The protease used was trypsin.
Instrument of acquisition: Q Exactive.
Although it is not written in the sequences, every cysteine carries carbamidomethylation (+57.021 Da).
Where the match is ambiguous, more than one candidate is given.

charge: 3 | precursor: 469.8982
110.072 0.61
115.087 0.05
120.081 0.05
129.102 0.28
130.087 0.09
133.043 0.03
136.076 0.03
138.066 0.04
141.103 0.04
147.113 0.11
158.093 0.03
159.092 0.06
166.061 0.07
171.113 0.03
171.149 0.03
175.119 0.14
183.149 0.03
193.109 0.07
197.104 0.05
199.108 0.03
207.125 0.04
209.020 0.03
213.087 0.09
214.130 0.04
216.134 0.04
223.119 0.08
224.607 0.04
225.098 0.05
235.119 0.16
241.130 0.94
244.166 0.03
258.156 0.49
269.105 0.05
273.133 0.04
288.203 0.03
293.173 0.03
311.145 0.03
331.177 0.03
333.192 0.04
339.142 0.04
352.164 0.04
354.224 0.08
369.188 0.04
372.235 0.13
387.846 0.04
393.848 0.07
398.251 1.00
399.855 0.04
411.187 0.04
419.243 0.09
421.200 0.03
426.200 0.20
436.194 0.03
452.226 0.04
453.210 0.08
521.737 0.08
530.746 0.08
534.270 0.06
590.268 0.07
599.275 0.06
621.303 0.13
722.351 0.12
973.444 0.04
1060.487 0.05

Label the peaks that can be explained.
immonium H 110.072 | y(1)-NH3 158.093 | y(1) 175.119 | a(2) 183.149 | y(2) 288.203 | HSGG internal 339.142 | y(11)^3 399.855 | y(3) 419.243 | y(7)-H2O^2 421.200 | PHSGG internal 436.194 | y(10)-H2O^2 521.737 | y(10)^2 530.746 | y(4) 534.270 | y(11)-H2O^2 590.268 | y(11)^2 599.275 | y(5) 621.303 | y(6) 722.351 | y(9) 973.444 | y(10) 1060.487

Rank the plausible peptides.
IPHSGGHTSDMLR, probability 99%